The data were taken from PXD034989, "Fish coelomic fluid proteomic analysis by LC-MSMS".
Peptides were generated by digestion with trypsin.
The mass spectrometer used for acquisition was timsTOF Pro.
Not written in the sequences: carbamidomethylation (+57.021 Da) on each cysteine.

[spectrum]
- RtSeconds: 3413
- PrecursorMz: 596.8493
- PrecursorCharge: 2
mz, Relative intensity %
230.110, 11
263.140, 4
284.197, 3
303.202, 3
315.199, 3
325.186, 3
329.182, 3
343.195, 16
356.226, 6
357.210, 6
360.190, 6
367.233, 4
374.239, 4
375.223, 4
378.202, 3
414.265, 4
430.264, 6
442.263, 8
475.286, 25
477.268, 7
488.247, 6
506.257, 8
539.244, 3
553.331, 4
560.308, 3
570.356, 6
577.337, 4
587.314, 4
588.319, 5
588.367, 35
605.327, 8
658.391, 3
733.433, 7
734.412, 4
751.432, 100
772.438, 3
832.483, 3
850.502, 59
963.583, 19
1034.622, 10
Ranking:
* SAALVYLTQVK, probability 0.99
Mods: none
Elemental formula: C55H93N13O16
Theoretical neutral mass: 1191.6863 Da
Share of listed intensity explained: 87%
Bonds covered: 8 of 10
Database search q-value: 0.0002
Observed mass: 1191.684 Da
Order taken from the database: Q9-K11
Peak labels: {"374.24": "y3", "475.29": "y4", "588.37": "y5", "751.43": "y6", "850.50": "y7", "963.58": "y8", "1034.62": "y9", "553.33": "y10++", "230.11": "b3", "343.20": "b4", "442.26": "b5", "605.33": "b6", "356.23": "y3-H2O", "357.21": "y3-NH3", "570.36": "y5-H2O", "734.41": "y6-NH3", "832.48": "y7-H2O", "325.19": "b4-H2O", "587.31": "b6-H2O", "315.20": "a4", "263.14": "internal VY", "284.20": "internal ALV", "329.18": "internal TQV", "360.19": "internal YLT-H2O", "378.20": "internal YLT", "477.27": "internal VYLT", "506.26": "internal YLTQ"}